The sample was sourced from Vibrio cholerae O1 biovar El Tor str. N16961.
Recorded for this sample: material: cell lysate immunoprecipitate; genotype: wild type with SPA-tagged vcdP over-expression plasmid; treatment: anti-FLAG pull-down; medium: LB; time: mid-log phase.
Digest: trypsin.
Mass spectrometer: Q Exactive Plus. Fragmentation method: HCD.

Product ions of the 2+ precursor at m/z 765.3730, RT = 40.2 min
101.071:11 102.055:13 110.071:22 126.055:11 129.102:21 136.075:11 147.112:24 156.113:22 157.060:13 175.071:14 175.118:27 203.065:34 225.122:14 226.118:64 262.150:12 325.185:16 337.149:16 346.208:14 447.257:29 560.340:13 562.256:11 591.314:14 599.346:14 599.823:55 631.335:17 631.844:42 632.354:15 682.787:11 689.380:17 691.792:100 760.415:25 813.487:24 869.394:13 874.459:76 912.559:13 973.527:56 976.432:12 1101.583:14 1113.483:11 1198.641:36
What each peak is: 147.11 -> y1 +K; 346.21 -> y3 +AQ; 447.26 -> y4 +T; 560.34 -> y5 +I; 689.38 -> y6 +E; 760.42 -> y7 +A; 874.46 -> y8 +N; 973.53 -> y9 +V; 1101.58 -> y10 +Q; 1198.64 -> y11 +P; 599.82 -> y11(2+); 203.07 -> b2 +SD; 129.10 -> y1-H2O; 591.31 -> y11-NH3(2+); 175.07 -> a2; 226.12 -> int(PQ); 325.19 -> int(PQV); 101.07 -> immonium Q; 102.06 -> immonium E
Ranking: {"SDEPQVNAEITAQK": 0.99}
PTMs: none
Formula: C63H104N18O26
Monoisotopic mass: 1528.7369 Da
Error: -3.6 ppm
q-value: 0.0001
Protein match: Paraquat-inducible protein B (VC_1754, Q9KR88)
Position in protein: 7-20
Protein's organism: Vibrio cholerae